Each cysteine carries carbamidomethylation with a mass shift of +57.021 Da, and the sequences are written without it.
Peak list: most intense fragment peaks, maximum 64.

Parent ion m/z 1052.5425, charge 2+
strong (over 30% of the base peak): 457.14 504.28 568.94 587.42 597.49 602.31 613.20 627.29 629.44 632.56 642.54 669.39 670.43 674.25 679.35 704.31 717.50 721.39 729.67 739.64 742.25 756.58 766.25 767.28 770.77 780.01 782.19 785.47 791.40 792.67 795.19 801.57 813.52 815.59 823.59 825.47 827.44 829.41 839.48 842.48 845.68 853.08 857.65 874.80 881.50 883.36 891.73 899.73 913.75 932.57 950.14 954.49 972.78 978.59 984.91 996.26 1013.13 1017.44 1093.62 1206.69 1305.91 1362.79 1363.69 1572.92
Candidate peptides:
1. MDNNGPIGVIDSGIGGFTVLK (very high)
Explained intensity: 24%
Bond coverage: 8 of 20
Assigned peaks: 721.39 = y7; 978.59 = y10; 1093.62 = y11; 1206.69 = y12; 1305.91 = y13; 1362.79 = y14; 1572.92 = y16; 815.59 = y17²⁺; 742.25 = b7; 457.14 = b4-H2O; 1363.69 = y14+i

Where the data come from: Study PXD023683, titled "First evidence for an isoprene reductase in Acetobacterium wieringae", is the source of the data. Conditions of this sample: organism: enrichment culture (Acetobacterium wieringae and Comamonas sp.); material: cells; medium: H2/bicarbonate minimal medium; treatment: isoprene; time: 10 days. The sample was digested using trypsin. Setup: Orbitrap Fusion Lumos, HCD. The fragment scans are low resolution (about ±0.5 m/z).